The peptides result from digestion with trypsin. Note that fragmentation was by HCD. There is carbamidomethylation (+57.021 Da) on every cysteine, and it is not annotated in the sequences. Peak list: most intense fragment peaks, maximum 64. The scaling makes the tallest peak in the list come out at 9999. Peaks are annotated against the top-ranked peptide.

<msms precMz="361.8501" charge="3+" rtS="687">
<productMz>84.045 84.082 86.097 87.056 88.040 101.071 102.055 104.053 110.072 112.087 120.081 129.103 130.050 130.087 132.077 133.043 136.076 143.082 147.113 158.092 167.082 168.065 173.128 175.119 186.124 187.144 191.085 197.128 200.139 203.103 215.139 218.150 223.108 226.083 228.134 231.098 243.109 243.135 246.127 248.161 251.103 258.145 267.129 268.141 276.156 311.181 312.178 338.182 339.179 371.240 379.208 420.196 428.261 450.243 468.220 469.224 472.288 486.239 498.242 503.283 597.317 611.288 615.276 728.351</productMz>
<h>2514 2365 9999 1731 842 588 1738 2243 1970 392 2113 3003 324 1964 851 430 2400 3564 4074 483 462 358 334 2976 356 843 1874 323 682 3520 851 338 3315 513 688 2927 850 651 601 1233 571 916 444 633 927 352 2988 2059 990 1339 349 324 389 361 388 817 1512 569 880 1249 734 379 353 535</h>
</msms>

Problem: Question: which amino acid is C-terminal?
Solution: Arginine, R.

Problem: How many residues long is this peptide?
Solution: The peptide has 9 residues.

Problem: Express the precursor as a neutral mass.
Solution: Multiplying (m/z − 1.00728) by 3 gives a neutral mass of 1082.528 Da.

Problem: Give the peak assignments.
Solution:
84.045	imm Q-NH3
86.097	imm L/I
87.056	imm N
88.040	imm D
101.071	imm Q
104.053	imm M
110.072	imm H
112.087	imm R-NH3
158.092	y1-NH3+
175.119	y1+
200.139	a2+
228.134	b2+
312.178	y2+
338.182	b3-H2O+
420.196	y7-NH3++
469.224	b4-H2O+
498.242	y4+
597.317	y5+
728.351	y6+

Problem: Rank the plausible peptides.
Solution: INQMVADHR
Estimated confidence: near certain